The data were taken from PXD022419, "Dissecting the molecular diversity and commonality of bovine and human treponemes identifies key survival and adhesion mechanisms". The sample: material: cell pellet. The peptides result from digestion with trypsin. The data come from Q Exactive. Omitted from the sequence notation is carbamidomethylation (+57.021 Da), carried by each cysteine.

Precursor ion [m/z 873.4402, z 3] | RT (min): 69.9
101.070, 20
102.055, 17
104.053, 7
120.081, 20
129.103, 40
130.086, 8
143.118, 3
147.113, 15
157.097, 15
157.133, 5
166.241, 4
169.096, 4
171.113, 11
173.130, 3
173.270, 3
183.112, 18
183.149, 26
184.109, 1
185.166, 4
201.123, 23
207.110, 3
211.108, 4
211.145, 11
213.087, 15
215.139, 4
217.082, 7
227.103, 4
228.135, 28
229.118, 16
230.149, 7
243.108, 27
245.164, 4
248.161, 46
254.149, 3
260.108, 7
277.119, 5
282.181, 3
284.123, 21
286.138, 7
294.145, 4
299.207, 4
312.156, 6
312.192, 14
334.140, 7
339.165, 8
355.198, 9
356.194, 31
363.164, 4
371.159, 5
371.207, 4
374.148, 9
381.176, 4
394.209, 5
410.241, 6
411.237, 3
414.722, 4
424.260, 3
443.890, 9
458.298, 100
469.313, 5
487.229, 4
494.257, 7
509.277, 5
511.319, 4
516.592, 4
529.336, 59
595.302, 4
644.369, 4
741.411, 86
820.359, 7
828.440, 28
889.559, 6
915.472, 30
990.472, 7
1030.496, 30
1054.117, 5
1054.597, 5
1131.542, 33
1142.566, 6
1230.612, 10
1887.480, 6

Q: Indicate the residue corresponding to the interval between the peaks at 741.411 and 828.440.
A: Peak-to-peak difference 87.029; matches serine (S), residue mass 87.032.

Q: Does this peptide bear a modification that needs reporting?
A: None to report.

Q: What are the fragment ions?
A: {"y1": 147.113, "y2": 248.161, "y4": 458.298, "y5": 529.336, "y6": 644.369, "y7": 741.411, "y7^2": 371.207, "y8": 828.440, "y8^2": 414.722, "y9": 915.472, "y10": 1030.496, "y11": 1131.542, "y12": 1230.612, "b2": 228.135, "b3": 356.194, "b4": 487.229, "b7": 820.359, "b9": 990.472, "y1-H2O": 129.103, "y1-NH3": 130.086, "y2-H2O": 230.149, "y5-H2O": 511.319, "b2-NH3": 211.108, "b3-NH3": 339.165, "b11-H2O": 1142.566, "GL-CO internal": 143.118, "GV internal": 157.097, "AP internal": 169.096, "GL internal": 171.113, "VT-CO internal": 173.130, "VT-H2O internal": 183.112, "PI-CO internal": 183.149, "VT internal": 201.123, "PI internal": 211.145, "PD internal": 213.087, "IT internal": 215.139, "TD internal": 217.082, "VE internal": 229.118, "NQ internal": 243.108, "QM internal": 260.108, "FE internal": 277.119, "API internal": 282.181, "PDA internal": 284.123, "GVE internal": 286.138, "PIT internal": 312.192, "FEG internal": 334.140, "NQM internal": 374.148, "PDAP internal": 381.176, "PDAPI internal": 494.257, "PDAPIT internal": 595.302, "Imm-Q": 101.070, "Imm-E": 102.055, "Imm-M": 104.053, "Imm-F": 120.081}

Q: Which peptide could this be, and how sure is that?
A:
#1 INQMFEGLGLGVEVTDSSPDAPITK [very high, 99%]

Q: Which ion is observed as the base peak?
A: The peak at m/z 458.298 is assigned to y4, which represents the last 4 residues (PITK), charge 1+.

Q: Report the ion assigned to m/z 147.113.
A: m/z 147.113 is identified as y1, representing the last residue (K), charge 1+.

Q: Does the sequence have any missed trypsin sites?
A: The peptide contains none.

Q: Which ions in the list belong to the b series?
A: b2, b3, b4, b7 and b9.